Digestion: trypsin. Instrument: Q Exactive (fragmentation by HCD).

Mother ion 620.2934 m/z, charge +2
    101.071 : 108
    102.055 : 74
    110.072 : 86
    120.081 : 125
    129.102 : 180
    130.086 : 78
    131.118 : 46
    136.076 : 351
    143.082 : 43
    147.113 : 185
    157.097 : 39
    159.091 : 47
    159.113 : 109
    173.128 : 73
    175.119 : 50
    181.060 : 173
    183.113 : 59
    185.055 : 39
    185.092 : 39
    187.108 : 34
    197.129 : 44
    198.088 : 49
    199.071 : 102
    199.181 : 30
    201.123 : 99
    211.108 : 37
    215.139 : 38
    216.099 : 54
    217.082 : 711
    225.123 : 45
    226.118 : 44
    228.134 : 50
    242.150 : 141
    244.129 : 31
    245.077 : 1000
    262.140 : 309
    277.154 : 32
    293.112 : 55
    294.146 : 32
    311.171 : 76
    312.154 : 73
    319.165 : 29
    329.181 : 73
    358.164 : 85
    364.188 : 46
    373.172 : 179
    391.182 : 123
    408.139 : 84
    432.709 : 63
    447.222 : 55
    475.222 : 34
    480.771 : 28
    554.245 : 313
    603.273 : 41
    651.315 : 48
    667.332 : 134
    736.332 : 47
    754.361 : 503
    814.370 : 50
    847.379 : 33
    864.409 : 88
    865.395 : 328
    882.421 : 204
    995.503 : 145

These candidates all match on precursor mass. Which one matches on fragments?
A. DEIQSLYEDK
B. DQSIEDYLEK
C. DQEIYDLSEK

A (DEIQSLYEDK). In terms of matched b and y ions, the counts are 10 for A, 2 for B and 2 for C.

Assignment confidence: confident
Labelled peaks: immonium Q 101.071, immonium E 102.055, y_1-H2O 129.102, y_1-NH3 130.086, immonium Y 136.076, y_1 147.113, internal-SL-CO 173.128, internal-SL-H2O 183.113, internal-QS-H2O 198.088, internal-SL 201.123, internal-QS 216.099, a_2 217.082, internal-IQ 242.150, y_2-H2O 244.129, b_2 245.077, y_2 262.140, internal-LY 277.154, internal-YE 293.112, internal-IQS-H2O 311.171, internal-IQS 329.181, b_3 358.164, internal-SLY 364.188, y_3-H2O 373.172, y_3 391.182, internal-YED 408.139, y_7-H2O 2+ 432.709, y_4 554.245, y_5 667.332, y_6 754.361, y_7-H2O 864.409, y_7-NH3 865.395, y_7 882.421, y_8 995.503